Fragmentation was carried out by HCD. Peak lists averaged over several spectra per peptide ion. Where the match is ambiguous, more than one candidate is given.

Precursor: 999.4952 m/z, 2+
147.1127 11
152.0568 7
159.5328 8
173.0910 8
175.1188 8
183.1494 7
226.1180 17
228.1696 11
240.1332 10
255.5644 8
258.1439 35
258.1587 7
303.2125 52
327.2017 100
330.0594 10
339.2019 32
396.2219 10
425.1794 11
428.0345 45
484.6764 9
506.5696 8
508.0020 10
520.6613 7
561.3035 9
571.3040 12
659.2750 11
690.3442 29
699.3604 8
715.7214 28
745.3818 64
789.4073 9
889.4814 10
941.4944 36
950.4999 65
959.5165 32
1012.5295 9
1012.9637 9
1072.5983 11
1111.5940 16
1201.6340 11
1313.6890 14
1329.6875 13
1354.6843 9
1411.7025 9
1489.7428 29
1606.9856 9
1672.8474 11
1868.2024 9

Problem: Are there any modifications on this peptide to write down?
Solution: Yes, report phosphorylation on T16.

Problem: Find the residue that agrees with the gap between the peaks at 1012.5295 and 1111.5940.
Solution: The residue matching the gap of 99.0645 is valine (V), residue mass 99.0684.

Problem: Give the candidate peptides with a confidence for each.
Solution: VKDDLQELAVVESFPT[Phospho]K - 0.99

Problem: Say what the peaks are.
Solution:
ion	m/z
y3-H3PO4	327.2017
p-H3PO4^2	950.4999
b8	941.4944
y9-H3PO4	959.5165
y6-H3PO4	690.3442
b10	1111.5940
y12-H3PO4	1329.6875
b5	571.3040
y11-H3PO4	1201.6340
y15-H3PO4	1672.8474
y10-H3PO4	1072.5983
y1	147.1127
b2	228.1696
y5	659.2750
y3	425.1794
b9	1012.5295
y7-H3PO4	789.4073
y5-H3PO4	561.3035
b6	699.3604

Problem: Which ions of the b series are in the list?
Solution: b2, b5, b6, b8, b9 and b10.

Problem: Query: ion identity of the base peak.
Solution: That's y3-H3PO4 at m/z 327.2017, in other words the last 3 residues (PTK), charge 1+ after loss of phosphoric acid.